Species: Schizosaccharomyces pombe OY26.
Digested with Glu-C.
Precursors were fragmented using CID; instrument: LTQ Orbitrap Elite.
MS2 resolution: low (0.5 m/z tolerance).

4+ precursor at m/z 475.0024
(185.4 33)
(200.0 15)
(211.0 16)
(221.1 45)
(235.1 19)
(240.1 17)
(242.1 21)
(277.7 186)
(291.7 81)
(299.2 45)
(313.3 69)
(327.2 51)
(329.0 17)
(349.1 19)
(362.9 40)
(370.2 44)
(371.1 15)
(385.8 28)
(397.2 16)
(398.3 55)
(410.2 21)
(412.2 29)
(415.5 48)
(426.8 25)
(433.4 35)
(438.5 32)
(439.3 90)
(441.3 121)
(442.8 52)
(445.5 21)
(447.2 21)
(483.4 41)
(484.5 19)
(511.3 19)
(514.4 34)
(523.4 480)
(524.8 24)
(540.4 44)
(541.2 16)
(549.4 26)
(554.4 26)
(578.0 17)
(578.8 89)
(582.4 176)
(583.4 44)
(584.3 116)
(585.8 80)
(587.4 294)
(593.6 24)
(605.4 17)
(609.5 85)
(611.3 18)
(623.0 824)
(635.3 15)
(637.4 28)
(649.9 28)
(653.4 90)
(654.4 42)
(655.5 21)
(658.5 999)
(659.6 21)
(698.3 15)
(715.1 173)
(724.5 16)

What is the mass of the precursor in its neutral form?
1895.980 Da; that is (m/z − 1.00728) times 4.

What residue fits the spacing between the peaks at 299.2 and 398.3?
The gap is 99.1, which matches valine (V), residue mass 99.1.

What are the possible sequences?
1. AARVALAAQPRGTKDGADE	near certain

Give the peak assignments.
  291.7 b6 2+
  299.2 b3
  398.3 b4
  426.8 b9 2+
  439.3 y13 3+
  441.3 a5
  523.4 y10 2+
  582.4 b6
  583.4 b6 iso1
  584.3 b18 3+
  587.4 y11 2+
  609.5 y18 3+
  623.0 y12 2+
  653.4 b7
  654.4 b7 iso1
  658.5 y13 2+
  715.1 y14 2+

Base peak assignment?
The peak at m/z 658.5 comes from y13 2+, that is, the last 13 residues (AAQPRGTKDGADE), charge 2+.

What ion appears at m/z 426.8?
m/z 426.8 is identified as b9 2+, representing the first 9 residues (AARVALAAQ), charge 2+.